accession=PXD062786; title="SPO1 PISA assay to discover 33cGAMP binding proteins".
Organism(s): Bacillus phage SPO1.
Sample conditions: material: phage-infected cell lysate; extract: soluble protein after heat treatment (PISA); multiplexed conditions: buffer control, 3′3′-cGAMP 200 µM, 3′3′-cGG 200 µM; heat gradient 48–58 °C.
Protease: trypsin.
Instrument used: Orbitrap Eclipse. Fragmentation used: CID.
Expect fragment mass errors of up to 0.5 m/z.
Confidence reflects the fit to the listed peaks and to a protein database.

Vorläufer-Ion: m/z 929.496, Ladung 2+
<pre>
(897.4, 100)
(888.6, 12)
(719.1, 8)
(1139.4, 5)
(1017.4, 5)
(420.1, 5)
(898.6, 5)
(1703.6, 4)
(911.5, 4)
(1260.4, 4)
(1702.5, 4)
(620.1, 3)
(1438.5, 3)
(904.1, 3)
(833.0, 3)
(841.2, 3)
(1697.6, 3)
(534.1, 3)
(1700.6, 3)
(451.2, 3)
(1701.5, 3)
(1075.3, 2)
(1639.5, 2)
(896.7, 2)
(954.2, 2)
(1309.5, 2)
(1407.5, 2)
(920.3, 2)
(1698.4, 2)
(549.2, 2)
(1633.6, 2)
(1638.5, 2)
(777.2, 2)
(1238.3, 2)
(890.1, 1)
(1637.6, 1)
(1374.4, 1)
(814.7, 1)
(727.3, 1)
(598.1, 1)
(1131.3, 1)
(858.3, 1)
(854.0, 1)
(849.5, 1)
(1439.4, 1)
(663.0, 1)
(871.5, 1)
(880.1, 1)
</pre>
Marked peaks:
451.2	y1 +K[+304.2071]
841.2	y4 +NEM[+15.9949]
954.2	y5 +L
1139.4	y7 +NA
1309.5	y9 +AV
1438.5	y10 +E
420.1	b1 +[+304.2071]-D
549.2	b2 +E
620.1	b3 +A
719.1	b4 +V
904.1	b6 +NA
1017.4	b7 +L
1260.4	b9 +NE
1407.5	b10 +M[+15.9949]
920.3	p-H2O++
1439.4	y10 iso1
Candidate: [+304.2071]-DEAVNALNEM[+15.9949]K[+304.2071]
Posterior probability: 0.99
Molecular formula: C66[13C]14H134N16[15N]4O27S | Intensity explained: 24% | Cleavages seen: 8 of 10 | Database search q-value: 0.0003 | Precursor neutral mass: 1856.977 Da | Order taken from the database: N5-A6, N8-E9